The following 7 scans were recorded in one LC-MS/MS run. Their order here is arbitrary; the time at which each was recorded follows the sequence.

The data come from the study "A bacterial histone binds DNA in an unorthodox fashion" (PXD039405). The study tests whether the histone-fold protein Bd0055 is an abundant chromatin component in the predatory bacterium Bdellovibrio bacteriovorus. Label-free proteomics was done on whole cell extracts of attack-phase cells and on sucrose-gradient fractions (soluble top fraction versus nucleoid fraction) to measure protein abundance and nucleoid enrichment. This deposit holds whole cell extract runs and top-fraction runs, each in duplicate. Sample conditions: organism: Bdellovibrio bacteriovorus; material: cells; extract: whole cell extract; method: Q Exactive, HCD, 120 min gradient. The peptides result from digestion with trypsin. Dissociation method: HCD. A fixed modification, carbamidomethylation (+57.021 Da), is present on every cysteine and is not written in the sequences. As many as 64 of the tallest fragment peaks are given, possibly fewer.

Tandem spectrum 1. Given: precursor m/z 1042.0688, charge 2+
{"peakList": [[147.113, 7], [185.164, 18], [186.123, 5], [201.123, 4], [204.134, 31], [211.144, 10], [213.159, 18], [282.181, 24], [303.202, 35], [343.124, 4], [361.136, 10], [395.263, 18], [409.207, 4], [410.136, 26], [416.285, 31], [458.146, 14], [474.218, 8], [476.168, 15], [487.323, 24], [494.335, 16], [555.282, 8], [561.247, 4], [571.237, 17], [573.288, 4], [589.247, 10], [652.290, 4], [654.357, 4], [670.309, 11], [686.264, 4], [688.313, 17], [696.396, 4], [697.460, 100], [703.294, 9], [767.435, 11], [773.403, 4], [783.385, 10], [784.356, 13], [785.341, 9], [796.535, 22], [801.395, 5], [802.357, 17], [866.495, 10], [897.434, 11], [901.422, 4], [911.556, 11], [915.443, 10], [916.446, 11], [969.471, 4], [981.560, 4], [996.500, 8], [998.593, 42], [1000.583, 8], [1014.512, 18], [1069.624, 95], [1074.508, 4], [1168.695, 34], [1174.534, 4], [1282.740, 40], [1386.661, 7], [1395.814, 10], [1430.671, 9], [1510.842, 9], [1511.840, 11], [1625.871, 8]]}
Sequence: VLSGTDDLNVASDVPLALVGK
Posterior probability: 0.99
Interpreted peaks:
mz,ion
147.113,y1
185.164,a2
186.123,y2-H2O
201.123,int(LS)
204.134,y2
211.144,int(PL)
213.159,b2
282.181,b3-H2O
303.202,y3
361.136,int(SGTD)
395.263,int(PLAL)
416.285,y4
487.323,y5
494.335,int(PLALV)
555.282,b6-H2O
573.288,b6
670.309,b7-H2O
688.313,b7
697.460,y7
773.403,a8
783.385,b8-H2O
796.535,y8
801.395,b8
897.434,b9-H2O
911.556,y9
915.443,b9
916.446,b9 isotope
981.560,y10-NH3
996.500,b10-H2O
998.593,y10
1014.512,b10
1069.624,y11
1168.695,y12
1282.740,y13
1386.661,b14
1395.814,y14
1510.842,y15
1511.840,y15 isotope
1625.871,y16
Eluted at 130.3 min

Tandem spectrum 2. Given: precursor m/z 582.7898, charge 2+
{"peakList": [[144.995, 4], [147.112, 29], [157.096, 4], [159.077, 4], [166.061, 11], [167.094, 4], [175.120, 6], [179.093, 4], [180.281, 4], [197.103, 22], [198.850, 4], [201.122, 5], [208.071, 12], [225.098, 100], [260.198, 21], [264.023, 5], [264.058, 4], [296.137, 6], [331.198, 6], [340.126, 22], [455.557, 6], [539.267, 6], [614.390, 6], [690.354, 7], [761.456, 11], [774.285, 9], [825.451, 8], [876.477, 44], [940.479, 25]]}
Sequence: SHDFGM[+15.9949]TLLK
Posterior probability: 0.99
Interpreted peaks:
mz,ion
147.112,y1
197.103,a2
225.098,b2
260.198,y2
340.126,b3
539.267,y9++
614.390,y6-CH4SO
761.456,y7-CH4SO
774.285,b7-H2O
825.451,y7
876.477,y8-CH4SO
940.479,y8
Eluted at 64.4 min

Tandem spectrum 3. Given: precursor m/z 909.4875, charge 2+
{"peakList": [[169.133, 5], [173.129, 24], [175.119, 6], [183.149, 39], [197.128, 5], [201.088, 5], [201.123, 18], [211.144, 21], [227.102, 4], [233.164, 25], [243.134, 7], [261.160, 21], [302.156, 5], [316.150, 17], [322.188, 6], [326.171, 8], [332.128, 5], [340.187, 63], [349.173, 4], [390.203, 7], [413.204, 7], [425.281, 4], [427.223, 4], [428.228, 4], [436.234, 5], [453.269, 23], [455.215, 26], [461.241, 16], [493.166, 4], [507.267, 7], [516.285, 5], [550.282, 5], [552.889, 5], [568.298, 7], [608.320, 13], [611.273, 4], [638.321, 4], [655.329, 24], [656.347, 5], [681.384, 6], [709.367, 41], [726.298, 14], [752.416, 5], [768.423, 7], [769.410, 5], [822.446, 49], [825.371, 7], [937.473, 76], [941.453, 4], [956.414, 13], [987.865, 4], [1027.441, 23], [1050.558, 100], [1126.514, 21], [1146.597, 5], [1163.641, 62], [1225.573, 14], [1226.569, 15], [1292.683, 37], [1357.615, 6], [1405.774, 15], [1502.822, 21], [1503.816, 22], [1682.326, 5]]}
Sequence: SLDPLEILDITTANFR
Posterior probability: 0.99
Interpreted peaks:
mz,ion
173.129,a2
175.119,y1
183.149,int(PL-CO)
201.123,b2
211.144,int(PL)
243.134,int(LE)
316.150,b3
322.188,y2
326.171,int(LDP)
340.187,int(PLE)
413.204,b4
436.234,y3
453.269,int(PLEI)
455.215,int(DPLE)
507.267,y4
608.320,y5
655.329,b6
681.384,int(PLEILD)
709.367,y6
822.446,y7
937.473,y8
1050.558,y9
1163.641,y10
1292.683,y11
1405.774,y12
1502.822,y13
1503.816,y13 isotope
Likely co-fragmented peptide: FLEAMVVAMVDDFDSK (2+), giving b2 261.160, y3 349.173, b3 390.203, b4 461.241, y6 726.298, y9 1027.441, y10 1126.514, y11 1225.573
Eluted at 143.6 min

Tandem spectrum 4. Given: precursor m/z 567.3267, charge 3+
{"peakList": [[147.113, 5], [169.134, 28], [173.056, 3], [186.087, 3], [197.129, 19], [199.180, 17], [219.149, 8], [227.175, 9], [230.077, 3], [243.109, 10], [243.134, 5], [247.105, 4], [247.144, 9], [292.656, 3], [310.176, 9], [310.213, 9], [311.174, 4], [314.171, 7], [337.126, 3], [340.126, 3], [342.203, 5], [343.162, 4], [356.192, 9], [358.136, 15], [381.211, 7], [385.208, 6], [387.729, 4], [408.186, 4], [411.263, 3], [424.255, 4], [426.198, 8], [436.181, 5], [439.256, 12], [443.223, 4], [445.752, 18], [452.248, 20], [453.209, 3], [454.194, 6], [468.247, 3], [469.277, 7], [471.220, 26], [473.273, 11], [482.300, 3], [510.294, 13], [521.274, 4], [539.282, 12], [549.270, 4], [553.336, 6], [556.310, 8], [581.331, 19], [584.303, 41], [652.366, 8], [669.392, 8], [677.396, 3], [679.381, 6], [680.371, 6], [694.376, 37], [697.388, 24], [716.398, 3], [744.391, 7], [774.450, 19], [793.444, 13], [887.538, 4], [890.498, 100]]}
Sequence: LLDGGQLIPVLEAAYK
Posterior probability: 0.99
Interpreted peaks:
mz,ion
147.113,y1
169.134,int(PV-CO)
173.056,int(DG)
186.087,int(GQ)
197.129,int(PV)
199.180,a2
227.175,b2
230.077,int(DGG)
243.109,int(GGQ)
243.134,int(LE)
310.176,y2
310.213,int(IPV)
314.171,int(LEA)
342.203,b3
343.162,int(LDGG)
356.192,int(GGQL)
358.136,int(DGGQ)
381.211,y3
385.208,int(LEAA)
439.256,int(PVLE)
445.752,y8++
452.248,y4
510.294,int(PVLEA)
556.310,a6
581.331,int(PVLEAA)
584.303,b6
669.392,a7
679.381,b7-H2O
694.376,y6
697.388,b7
793.444,y7
890.498,y8
Eluted at 133.2 min

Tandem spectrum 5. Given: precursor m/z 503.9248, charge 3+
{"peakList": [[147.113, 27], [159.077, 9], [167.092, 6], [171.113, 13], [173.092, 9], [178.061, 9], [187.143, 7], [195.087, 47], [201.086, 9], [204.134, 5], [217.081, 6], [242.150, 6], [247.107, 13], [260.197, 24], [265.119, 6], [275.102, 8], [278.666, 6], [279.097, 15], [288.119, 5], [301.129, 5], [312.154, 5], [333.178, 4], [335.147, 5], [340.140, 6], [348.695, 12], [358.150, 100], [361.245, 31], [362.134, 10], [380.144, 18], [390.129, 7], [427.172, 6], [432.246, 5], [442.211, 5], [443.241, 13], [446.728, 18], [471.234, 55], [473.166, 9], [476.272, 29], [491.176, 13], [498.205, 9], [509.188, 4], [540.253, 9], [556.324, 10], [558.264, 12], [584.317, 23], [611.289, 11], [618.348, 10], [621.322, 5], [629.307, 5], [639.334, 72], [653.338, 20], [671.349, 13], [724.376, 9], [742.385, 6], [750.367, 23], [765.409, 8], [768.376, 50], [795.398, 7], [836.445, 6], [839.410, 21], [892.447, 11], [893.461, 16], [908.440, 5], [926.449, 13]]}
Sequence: GHYLLSAEYDTLK
Posterior probability: 0.99
Interpreted peaks:
mz,ion
147.113,y1
159.077,int(SA)
167.092,a2
173.092,int(AE-CO)
195.087,b2
201.086,int(AE)
217.081,int(DT)
260.197,y2
279.097,int(YD)
288.119,int(SAE)
301.129,int(HY)
340.140,b3-H2O
358.150,b3
361.245,y3
362.134,int(YDT-H2O)
380.144,int(YDT)
443.241,a4
471.234,b4
476.272,y4
509.188,int(EYDT)
556.324,a5
584.317,b5
621.322,y5-H2O
639.334,y5
653.338,b6-H2O
671.349,b6
724.376,b7-H2O
742.385,b7
750.367,y6-H2O
768.376,y6
839.410,y7
908.440,y8-H2O
926.449,y8
Likely co-fragmented peptide: LGAFSVVEGK (2+), giving b2 171.113, y2 204.134, b3 242.150, y3 333.178, y4 432.246, y6 618.348, y7 765.409, y8 836.445
Eluted at 86.6 min

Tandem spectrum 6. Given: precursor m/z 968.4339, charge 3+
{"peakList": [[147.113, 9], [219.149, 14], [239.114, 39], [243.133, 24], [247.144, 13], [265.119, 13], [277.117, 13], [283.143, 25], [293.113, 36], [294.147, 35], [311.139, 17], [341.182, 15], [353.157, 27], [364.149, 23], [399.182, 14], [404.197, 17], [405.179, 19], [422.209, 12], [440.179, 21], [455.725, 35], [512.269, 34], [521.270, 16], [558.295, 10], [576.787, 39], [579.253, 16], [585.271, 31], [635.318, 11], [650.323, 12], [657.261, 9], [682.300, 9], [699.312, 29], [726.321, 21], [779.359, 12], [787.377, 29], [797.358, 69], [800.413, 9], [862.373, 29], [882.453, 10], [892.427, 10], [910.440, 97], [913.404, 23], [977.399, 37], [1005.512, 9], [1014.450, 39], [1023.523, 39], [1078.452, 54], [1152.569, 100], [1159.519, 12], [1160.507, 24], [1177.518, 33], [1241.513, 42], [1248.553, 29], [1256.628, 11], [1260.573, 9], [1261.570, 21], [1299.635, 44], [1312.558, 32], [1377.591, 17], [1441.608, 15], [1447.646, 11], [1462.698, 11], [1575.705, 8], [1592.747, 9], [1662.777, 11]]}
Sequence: THNPEFALLEFYEAYTDYNYQM[+15.9949]K
Posterior probability: 0.99
Interpreted peaks:
mz,ion
147.113,y1
239.114,b2
243.133,int(LE)
265.119,int(YT)
277.117,int(EF)
283.143,int(FY-CO)
293.113,int(YE)
294.147,y2
311.139,int(FY)
353.157,b3
364.149,int(YEA)
399.182,b7++
404.197,y3-H2O
405.179,y3-NH3
422.209,y3
440.179,int(EFY)
455.725,b8++
512.269,b9++
521.270,y4-CH4SO
558.295,int(PEFAL)
576.787,b10++
579.253,b5
585.271,y4
635.318,y5-CH4SO
650.323,b11++
699.312,y5
726.321,b6
787.377,b13-H2O++
797.358,b7
862.373,y6
892.427,b8-H2O
910.440,b8
913.404,y7-CH4SO
977.399,y7
1005.512,b9-H2O
1014.450,y8-CH4SO
1023.523,b9
1078.452,y8
1152.569,b10
1177.518,y9-CH4SO
1241.513,y9
1248.553,y10-CH4SO
1299.635,b11
1312.558,y10
1377.591,y11-CH4SO
1462.698,b12
1662.777,b14
Eluted at 134.2 min

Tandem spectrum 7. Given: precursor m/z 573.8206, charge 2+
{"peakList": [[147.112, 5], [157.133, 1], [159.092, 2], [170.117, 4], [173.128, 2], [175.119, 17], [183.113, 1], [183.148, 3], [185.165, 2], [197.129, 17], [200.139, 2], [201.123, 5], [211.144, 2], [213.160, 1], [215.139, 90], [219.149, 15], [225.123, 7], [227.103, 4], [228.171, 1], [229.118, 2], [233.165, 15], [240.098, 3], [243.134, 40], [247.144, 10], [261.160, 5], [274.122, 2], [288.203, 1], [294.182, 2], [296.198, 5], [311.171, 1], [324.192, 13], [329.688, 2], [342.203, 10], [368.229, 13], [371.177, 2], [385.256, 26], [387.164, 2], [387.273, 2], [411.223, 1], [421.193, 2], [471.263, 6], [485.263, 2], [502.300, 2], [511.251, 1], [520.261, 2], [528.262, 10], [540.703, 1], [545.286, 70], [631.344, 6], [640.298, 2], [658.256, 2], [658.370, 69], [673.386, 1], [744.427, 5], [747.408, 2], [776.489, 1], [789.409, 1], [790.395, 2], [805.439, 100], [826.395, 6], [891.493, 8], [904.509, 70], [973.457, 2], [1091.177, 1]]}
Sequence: EIVFICPLR
Posterior probability: 0.99
Interpreted peaks:
mz,ion
175.119,y1
183.148,int(PL-CO)
185.165,int(IV-CO)
211.144,int(PL)
213.160,int(IV)
215.139,a2
219.149,int(VF-CO)
225.123,b2-H2O
233.165,int(FI-CO)
243.134,b2
247.144,int(VF)
261.160,int(FI)
274.122,int(IC)
288.203,y2
324.192,b3-H2O
329.688,y5++
342.203,b3
368.229,y3-NH3
371.177,int(ICP)
385.256,y3
421.193,int(FIC)
471.263,b4-H2O
520.261,int(VFIC)
528.262,y4-NH3
545.286,y4
658.370,y5
805.439,y6
904.509,y7
Eluted at 120.5 min